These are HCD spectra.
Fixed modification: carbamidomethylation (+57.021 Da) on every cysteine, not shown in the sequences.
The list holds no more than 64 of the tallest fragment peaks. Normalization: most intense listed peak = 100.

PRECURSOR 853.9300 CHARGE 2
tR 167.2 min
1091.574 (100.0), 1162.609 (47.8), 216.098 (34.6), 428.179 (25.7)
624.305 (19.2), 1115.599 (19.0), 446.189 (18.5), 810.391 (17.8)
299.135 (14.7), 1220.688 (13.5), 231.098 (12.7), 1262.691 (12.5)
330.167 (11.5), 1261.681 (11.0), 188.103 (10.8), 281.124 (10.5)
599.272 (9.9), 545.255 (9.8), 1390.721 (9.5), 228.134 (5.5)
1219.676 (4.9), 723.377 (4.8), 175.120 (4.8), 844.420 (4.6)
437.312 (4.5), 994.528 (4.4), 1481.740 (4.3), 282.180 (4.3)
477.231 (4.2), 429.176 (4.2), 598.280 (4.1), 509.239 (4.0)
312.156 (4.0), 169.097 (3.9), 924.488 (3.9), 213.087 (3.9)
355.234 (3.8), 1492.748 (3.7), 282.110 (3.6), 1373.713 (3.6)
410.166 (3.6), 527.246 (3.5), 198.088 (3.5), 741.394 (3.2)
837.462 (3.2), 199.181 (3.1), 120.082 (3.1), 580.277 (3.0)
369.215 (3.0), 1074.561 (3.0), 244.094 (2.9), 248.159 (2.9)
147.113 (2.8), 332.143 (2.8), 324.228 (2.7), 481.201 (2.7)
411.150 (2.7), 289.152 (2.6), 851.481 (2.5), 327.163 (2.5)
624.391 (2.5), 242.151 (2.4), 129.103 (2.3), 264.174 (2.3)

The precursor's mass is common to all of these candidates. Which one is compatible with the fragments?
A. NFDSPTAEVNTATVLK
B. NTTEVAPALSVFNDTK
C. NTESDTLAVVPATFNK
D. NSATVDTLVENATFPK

It's B: NTTEVAPALSVFNDTK.

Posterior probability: 99%
Fragment assignments:
147.113	y1 +K
248.159	y2 +T
477.231	y4 +ND
624.305	y5 +F
723.377	y6 +V
810.391	y7 +S
994.528	y9 +AL
1091.574	y10 +P
1162.609	y11 +A
1261.681	y12 +V
1390.721	y13 +E
216.098	b2 +NT
446.189	b4 +TE
545.255	b5 +V
129.103	y1-18
1074.561	y10-17
1373.713	y13-17
198.088	b2-18
299.135	b3-18
428.179	b4-18
527.246	b5-18
598.280	b6-18
599.272	b6-17
188.103	a2
289.152	a3
169.097	int AP
213.087	int TE-18
231.098	int TE
282.180	int PAL
312.156	int TEV-18
330.167	int TEV
332.143	int TTE
369.215	int PALS
120.082	F immonium
1262.691	y12 isotope